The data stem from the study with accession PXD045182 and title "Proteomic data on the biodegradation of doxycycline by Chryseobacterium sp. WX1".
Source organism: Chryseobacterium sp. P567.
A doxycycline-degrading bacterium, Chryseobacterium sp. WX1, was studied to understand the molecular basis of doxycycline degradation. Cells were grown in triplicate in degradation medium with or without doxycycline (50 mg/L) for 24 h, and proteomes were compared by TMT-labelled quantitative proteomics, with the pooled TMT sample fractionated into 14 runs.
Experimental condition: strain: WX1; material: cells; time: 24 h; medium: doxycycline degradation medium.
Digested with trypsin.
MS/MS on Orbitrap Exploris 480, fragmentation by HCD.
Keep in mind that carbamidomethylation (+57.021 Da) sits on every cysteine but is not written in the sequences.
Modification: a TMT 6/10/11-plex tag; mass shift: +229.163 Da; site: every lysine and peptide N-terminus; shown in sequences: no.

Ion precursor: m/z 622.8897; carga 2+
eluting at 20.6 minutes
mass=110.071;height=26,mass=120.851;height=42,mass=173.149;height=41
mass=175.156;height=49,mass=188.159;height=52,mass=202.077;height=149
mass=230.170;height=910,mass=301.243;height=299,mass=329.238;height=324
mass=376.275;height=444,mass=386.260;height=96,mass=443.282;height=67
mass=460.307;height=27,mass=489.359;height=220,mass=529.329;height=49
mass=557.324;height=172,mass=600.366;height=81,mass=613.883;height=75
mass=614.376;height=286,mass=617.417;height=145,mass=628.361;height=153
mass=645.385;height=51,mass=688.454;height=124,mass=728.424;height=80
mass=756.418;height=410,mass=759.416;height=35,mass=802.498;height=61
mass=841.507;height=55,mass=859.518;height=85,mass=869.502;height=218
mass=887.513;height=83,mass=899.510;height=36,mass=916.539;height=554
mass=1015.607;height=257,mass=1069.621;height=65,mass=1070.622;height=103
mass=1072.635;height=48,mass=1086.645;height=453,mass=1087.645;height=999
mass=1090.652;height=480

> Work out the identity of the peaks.
230.170 -> tag ion, 301.243 -> a1, 329.238 -> b1, 376.275 -> y1, 386.260 -> b2, 443.282 -> b3, 489.359 -> y2, 529.329 -> a4, 557.324 -> b4, 600.366 -> a5, 613.883 -> prec-H2O++, 614.376 -> prec-NH3++, 617.417 -> y3, 628.361 -> b5, 688.454 -> y4, 728.424 -> a6, 756.418 -> b6, 802.498 -> y5, 841.507 -> a7, 859.518 -> y6, 869.502 -> b7, 899.510 -> y7-NH3, 916.539 -> y7

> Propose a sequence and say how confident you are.
1. VGGNAQIK	secure

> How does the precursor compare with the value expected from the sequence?
By calculation the m/z is 622.8900, which means an error of -0.5 ppm.

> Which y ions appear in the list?
y1, y2, y3, y4, y5, y6 and y7.

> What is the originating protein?
ATP synthase subunit alpha (atpA, A0A5R9PUY3, Chryseobacterium indologenes), residues 391 to 398 (shared; other genes: 1).